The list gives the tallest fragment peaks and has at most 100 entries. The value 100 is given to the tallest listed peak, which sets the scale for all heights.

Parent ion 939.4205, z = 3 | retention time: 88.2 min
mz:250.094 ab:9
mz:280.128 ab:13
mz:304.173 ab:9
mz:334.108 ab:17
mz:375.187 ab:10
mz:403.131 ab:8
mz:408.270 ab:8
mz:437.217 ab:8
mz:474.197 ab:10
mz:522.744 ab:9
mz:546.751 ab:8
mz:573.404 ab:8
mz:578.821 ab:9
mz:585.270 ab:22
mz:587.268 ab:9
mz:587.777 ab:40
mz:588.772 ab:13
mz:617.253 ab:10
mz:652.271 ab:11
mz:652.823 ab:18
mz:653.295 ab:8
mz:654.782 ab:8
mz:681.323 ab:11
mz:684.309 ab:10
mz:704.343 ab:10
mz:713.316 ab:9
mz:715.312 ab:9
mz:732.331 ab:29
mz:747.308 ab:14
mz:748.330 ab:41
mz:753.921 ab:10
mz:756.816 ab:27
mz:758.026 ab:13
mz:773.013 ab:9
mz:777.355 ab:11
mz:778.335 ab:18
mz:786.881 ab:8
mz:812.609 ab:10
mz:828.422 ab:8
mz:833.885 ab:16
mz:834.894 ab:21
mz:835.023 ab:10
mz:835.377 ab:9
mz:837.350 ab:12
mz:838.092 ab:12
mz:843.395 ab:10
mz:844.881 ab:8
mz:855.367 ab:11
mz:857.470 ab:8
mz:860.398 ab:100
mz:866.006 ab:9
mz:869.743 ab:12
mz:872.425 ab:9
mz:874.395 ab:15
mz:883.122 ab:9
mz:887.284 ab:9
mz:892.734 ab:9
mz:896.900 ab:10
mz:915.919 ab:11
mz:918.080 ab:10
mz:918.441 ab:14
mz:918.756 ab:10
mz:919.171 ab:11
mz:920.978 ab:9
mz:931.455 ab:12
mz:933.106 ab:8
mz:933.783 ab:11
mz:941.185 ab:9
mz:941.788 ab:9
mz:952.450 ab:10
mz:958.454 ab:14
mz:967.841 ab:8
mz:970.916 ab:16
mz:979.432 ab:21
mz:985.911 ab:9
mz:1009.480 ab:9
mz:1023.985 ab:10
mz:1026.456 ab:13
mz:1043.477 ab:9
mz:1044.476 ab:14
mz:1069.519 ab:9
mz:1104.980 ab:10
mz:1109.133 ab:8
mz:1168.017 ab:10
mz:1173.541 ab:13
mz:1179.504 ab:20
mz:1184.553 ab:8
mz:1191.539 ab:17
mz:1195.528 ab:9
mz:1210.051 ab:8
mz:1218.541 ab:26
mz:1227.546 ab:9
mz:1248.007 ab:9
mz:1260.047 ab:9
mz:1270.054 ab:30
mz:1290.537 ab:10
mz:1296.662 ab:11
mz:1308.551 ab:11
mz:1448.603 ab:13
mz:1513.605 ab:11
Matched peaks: 280.128 (y(2)), 334.108 (int(GM[+15.9949]E)), 437.217 (int(GIHE)), 546.751 (y(9)(2+)), 585.270 (b(5)), 654.782 (y(11)(2+)), 704.343 (a(6)), 732.331 (b(6)), 748.330 (y(6)), 756.816 (y(13)(2+)), 843.395 (y(7)-H2O), 860.398 (b(7)), 918.080 (parent-CH4SO(3+)), 918.441 (y(8)), 1026.456 (b(9)-H2O), 1044.476 (b(9)), 1168.017 (b(20)(2+)), 1173.541 (b(10)-H2O), 1179.504 (y(10)), 1191.539 (b(10)), 1218.541 (b(21)(2+)), 1260.047 (b(22)-H2O(2+)), 1290.537 (y(11)-H2O), 1308.551 (y(11)), 1448.603 (y(13)-CH4SO)
Leading candidate: C[+71.0371]PEALFQPSFLGM[+15.9949]ESC[+71.0371]GIHETTFN (prob. 98%)
Modifications: propionamide on C1, oxidation on M13 and propionamide on C16
Elemental formula: C123H182N30O40S3
Monoisotopic mass: 2815.2292 Da
Bonds covered: 14 of 23
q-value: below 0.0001
Cleavage: one end was not made by the enzyme
Order not fixed by the main ion series: C1-L5, P8-S9, G12-M13, G17-I18, H19-E20, F23-N24

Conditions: The sample is from Homo sapiens. Enzyme: trypsin. Run on timsTOF Pro.